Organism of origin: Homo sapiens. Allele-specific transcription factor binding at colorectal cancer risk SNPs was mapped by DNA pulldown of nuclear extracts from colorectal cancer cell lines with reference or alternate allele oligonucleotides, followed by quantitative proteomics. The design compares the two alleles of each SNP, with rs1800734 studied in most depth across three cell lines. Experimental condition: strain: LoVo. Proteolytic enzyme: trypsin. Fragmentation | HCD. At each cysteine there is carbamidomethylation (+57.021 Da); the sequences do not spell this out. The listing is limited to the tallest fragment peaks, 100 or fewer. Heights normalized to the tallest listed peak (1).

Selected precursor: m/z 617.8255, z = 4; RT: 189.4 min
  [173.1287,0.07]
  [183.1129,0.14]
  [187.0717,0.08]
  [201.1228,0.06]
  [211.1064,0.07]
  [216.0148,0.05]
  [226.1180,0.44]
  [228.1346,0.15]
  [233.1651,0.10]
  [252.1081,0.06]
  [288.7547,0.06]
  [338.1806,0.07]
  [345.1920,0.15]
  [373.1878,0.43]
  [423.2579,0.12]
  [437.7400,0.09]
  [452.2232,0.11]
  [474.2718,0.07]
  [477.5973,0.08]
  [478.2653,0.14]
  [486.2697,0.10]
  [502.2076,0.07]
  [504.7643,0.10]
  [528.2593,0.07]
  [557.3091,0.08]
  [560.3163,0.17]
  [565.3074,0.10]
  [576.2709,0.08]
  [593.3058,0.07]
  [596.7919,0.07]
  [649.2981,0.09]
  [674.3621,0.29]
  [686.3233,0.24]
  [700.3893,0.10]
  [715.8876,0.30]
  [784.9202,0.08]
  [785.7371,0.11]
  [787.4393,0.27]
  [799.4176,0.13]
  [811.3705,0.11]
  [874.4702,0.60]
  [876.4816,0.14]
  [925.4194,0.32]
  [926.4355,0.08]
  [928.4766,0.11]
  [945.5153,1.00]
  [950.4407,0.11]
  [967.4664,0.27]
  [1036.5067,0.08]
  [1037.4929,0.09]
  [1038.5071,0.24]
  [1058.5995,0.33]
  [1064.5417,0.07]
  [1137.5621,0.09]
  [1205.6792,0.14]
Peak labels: 423.2579 is y3; 560.3163 is y4; 674.3621 is y5; 787.4393 is y6; 874.4702 is y7; 437.7400 is y7^2+; 945.5153 is y8; 1058.5995 is y9; 1205.6792 is y10; 715.8876 is y13^2+; 477.5973 is y13^3+; 785.7371 is y21^3+; 228.1346 is b2; 565.3074 is b5; 967.4664 is b8; 1038.5071 is b9; 596.7919 is b11^2+; 928.4766 is y8-NH3; 211.1064 is b2-NH3; 950.4407 is b8-NH3; 173.1287 is int(SL-CO); 183.1129 is int(SL-H2O); 201.1228 is int(SL); 226.1180 is int(APG); 252.1081 is int(NH); 338.1806 is int(SLH); 373.1878 is int(PGAF); 452.2232 is int(NSLH); 486.2697 is int(PGAFI); 528.2593 is int(LNHY); 557.3091 is int(PGAFIA)
Candidate sequences:
1. LNSLHLCEAPGAFIASLNHYLK (confidence 99%)
Mods: only the fixed ones
Formula: C112H174N30O31S
Explained intensity: 71%
From protein: Cap-specific mRNA (nucleoside-2'-O-)-methyltransferase 2 (CMTR2, Q8IYT2)
Organism: Homo sapiens
Neutral mass: 2467.273 Da
Order not fixed by the main ion series: S3-H5, L6-E8, P10-G11, Y20-K22